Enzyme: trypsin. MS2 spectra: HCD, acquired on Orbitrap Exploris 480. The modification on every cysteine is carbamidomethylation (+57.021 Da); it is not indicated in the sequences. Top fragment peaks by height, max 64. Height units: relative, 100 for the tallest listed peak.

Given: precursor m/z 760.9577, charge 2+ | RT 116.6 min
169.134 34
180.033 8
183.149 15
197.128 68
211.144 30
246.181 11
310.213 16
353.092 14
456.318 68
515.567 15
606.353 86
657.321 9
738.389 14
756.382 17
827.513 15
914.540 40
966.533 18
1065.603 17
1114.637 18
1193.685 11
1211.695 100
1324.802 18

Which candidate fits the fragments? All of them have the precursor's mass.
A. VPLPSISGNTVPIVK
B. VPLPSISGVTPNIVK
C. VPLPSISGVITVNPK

The peptide is VPLPSISGNTVPIVK (A). The counts of b and y ions that match are 12 for A, 9 for B and 8 for C.

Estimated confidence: near certain
Peak labels:
169.134 → a2
183.149 → int PL-CO
197.128 → b2
211.144 → int PL
246.181 → y2
310.213 → b3
456.318 → y4
606.353 → y12(2+)
827.513 → y8
914.540 → y9
966.533 → b10
1065.603 → b11
1114.637 → y11
1193.685 → y12-H2O
1211.695 → y12
1324.802 → y13